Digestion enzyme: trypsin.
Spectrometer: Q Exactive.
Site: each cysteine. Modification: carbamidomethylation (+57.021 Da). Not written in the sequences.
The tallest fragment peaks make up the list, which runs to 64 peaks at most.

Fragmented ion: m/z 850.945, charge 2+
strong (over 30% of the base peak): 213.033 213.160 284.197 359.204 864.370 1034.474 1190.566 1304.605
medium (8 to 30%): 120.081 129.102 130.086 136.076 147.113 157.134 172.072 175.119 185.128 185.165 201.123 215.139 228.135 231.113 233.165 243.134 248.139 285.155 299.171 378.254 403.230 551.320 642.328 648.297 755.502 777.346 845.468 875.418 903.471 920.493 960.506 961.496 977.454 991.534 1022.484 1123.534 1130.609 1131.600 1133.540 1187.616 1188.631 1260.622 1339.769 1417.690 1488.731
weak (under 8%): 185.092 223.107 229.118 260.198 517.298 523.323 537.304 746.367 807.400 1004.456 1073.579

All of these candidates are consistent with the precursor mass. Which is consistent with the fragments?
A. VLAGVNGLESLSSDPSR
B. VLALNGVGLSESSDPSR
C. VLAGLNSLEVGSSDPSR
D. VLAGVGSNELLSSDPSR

B, namely VLALNGVGLSESSDPSR.

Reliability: secure, 99%
Identified fragments: internal LA-28 at 157.13, internal NG at 172.07, y1 at 175.12, internal PS at 185.09, internal LA at 185.13, a2 at 185.17, internal LS at 201.12, b2 at 213.16, internal LN at 228.14, b3 at 284.20, internal LNG at 285.16, internal ALN at 299.17, y3 at 359.20, b6-17 at 551.32, y6 at 648.30, y8 at 864.37, y9 at 977.45, y10 at 1034.47, y11 at 1133.54, y12 at 1190.57, y13 at 1304.61, y14 at 1417.69, y15 at 1488.73